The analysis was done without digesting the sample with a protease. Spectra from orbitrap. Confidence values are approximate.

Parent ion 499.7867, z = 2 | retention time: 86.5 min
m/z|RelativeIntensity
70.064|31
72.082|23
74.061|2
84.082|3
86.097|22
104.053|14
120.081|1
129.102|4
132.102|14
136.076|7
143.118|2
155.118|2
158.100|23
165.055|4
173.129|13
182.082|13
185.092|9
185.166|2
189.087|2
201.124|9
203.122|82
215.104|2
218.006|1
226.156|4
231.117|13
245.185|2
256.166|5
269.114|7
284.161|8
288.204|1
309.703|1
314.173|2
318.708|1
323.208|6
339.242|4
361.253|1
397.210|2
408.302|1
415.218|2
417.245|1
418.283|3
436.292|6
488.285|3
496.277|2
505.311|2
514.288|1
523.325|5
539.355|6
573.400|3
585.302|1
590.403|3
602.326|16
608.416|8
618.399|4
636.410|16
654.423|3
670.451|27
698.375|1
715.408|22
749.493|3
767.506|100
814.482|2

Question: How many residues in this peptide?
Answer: It contains 9 residues.

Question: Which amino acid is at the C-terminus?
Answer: Leucine or isoleucine, symbol L/I.

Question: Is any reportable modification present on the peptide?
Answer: Yes. To be listed: acetylation on the N-terminus.

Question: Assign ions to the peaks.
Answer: immonium V (72.082); immonium L/I (86.097); y1 (132.102); b2 (185.092); a3 (256.166); b3 (284.161); y2 (288.204); y3 (417.245); y4 (488.285); y5-NH3 (585.302); y5 (602.326); y6-NH3 (698.375); y6 (715.408); y7 (814.482)

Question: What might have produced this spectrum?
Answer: (ac)-AAVLNAERL 99%

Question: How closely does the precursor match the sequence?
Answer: Error +3.2 ppm vs. calculated m/z 499.7851.

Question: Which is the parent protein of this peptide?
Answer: Golgi resident protein GCP60 (ACBD3, Q9H3P7), residues 2 to 10.